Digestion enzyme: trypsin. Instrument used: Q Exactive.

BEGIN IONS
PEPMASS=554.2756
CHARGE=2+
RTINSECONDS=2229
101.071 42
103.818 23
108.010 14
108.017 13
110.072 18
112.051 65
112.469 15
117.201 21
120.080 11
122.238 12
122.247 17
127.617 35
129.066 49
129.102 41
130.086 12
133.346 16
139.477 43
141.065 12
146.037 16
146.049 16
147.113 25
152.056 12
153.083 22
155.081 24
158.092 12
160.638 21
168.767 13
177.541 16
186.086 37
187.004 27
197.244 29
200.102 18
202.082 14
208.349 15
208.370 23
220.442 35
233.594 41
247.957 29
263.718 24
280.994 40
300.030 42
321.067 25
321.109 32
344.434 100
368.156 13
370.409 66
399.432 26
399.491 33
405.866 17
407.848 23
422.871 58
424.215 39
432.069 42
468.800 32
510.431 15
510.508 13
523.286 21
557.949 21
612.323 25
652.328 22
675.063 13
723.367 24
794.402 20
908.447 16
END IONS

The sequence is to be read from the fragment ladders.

Precursor m/z = 554.2756, charge = 2+, neutral mass = 1106.537 Da.

y ions: C-terminus first, starting mass water plus a proton (19.018):
y1 147.113: +128.095 = K
y3 424.215: +277.102 = maybe N + Y; order not shown
y4 523.286: +99.071 = V
y5 652.328: +129.042 = E
y6 723.367: +71.039 = A
y7 794.402: +71.035 = A
y8 908.447: +114.045 = N
MH+ minus the last y ion: 199.10 = maybe A + Q; order not shown

b ladder as read from the N-terminus, with a proton (1.007) as the base:
b ion 129.066: +128.059 = maybe Q, or A + G; order not shown
b ion 200.102: +71.036 = A

Combined: [128.059 Da]ANAAEV[277.102 Da]K. These steps give only the mass of each gap.

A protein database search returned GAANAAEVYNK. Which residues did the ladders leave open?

GA weighs 128.059, for the gap of 128.059.
YN weighs 277.106, for the gap of 277.102.
Peptide mass: 1106.536 Da (calculated).

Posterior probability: 0.99
Peak annotations:
y1+: 147.113
y3+: 424.215
y4+: 523.286
y5+: 652.328
y6+: 723.367
y7+: 794.402
y8+: 908.447
b2+: 129.066
b3+: 200.102
y1-H2O+: 129.102
y1-NH3+: 130.086
b5-NH3+: 368.156
a2+: 101.071